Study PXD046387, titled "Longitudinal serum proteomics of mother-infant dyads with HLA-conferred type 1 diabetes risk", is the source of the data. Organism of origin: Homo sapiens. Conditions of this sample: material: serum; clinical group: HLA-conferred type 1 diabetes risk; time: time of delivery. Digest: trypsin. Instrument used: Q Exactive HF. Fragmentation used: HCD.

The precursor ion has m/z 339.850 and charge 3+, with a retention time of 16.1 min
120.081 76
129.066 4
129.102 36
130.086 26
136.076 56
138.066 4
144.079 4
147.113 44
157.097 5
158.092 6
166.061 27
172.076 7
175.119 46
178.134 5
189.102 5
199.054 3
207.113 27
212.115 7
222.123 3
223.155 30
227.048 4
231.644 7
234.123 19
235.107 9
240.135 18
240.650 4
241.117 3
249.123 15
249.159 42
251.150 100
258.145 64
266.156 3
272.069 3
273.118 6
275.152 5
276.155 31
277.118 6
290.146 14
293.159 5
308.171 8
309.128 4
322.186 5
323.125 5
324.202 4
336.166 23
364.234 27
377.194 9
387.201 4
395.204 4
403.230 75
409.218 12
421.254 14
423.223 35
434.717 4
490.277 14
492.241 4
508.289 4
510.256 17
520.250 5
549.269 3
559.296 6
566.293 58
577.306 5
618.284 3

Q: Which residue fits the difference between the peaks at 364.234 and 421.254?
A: Observed 57.020, residue mass 57.021, matched to glycine (G).

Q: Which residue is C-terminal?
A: It is lysine (K).

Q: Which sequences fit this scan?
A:
1. IHIGSSFEK - confident, 99%

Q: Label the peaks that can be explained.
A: b2 = 251.150, immonium F = 120.081, y2-H2O = 258.145, y1 = 147.113, y1-H2O = 129.102, y3 = 423.223, y2 = 276.155, a2 = 223.155, internal SF-CO = 207.113, b3 = 364.234, y1-NH3 = 130.086, y4 = 510.256, internal FE-CO = 249.123, b5-H2O = 490.277, b4 = 421.254, internal SF = 235.107, internal HIG = 308.171, y3++ = 212.115, internal FE = 277.118, b6-H2O = 577.306, b5 = 508.289, internal HIGS = 395.204, y4-H2O = 492.241

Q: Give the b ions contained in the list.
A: b2, b3, b4 and b5.

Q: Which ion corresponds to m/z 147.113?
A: For m/z 147.113, the assignment is y1: the last residue (K), charge 1+.

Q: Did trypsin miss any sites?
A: No.

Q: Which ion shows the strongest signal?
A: It is b2 at m/z 251.150: the first 2 residues (IH), charge 1+.